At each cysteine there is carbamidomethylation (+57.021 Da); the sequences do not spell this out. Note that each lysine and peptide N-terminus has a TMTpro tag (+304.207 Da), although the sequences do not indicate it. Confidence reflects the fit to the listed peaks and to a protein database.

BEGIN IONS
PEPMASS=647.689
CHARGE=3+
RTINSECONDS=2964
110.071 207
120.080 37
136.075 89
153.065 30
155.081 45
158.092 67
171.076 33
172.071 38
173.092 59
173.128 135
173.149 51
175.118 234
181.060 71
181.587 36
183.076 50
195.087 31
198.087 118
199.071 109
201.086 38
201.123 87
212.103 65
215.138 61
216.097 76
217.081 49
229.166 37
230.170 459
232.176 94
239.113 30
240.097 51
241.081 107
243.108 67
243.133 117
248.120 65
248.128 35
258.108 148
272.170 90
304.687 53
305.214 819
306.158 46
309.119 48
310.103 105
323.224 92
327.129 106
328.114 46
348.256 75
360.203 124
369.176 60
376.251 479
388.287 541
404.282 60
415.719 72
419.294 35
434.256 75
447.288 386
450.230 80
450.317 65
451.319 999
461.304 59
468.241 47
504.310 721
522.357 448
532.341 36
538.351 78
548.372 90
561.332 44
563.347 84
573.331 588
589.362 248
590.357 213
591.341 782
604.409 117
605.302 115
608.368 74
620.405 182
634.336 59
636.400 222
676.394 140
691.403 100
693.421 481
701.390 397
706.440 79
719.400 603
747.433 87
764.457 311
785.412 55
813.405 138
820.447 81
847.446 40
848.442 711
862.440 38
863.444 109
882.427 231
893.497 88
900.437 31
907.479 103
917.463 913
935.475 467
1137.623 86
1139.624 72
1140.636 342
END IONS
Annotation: 451.319 [y1 +K], 522.357 [y2 +A], 636.400 [y3 +N], 693.421 [y4 +G], 764.457 [y5 +A], 893.497 [y6 +E], 376.251 [b1 +A], 447.288 [b2 +A], 504.310 [b3 +G], 591.341 [b4 +S], 719.400 [b5 +Q], 848.442 [b6 +E], 935.475 [b7 +S], 676.394 [y4-NH3], 747.433 [y5-NH3], 573.331 [b4-H2O], 701.390 [b5-H2O], 917.463 [b7-H2O], 348.256 [a1], 419.294 [a2], 563.347 [a4], 691.403 [a5], 820.447 [a6], 907.479 [a7], 172.071 [int GN], 173.092 [int EA-CO], 173.128 [int SL-CO], 183.076 [int EA-H2O], 198.087 [int SQ-H2O], 199.071 [int ES-H2O], 201.086 [int EA], 201.123 [int SL], 215.138 [int LE-CO], 216.097 [int SQ], 217.081 [int ES], 240.097 [int QE-H2O], 243.108 [int AGN], 243.133 [int LE], 258.108 [int QE], 305.214 [cleaved tag]
Assignment: AAGSQESLEAGNAK
Estimated probability: 99%
PTMs: only the fixed ones; Molecular formula: C69[13C]14H139N19[15N]4O29; Monoisotopic mass: 1940.0460 Da; Bonds covered: 13 of 13; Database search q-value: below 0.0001; Organism: Mus musculus

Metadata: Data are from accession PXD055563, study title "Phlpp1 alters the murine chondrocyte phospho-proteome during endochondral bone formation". Sample species: Mus musculus. Sample conditions: material: chondrocytes; extract: total protein (unenriched); fraction: 09. The proteins were cleaved with trypsin. The instrument was Orbitrap Fusion Lumos.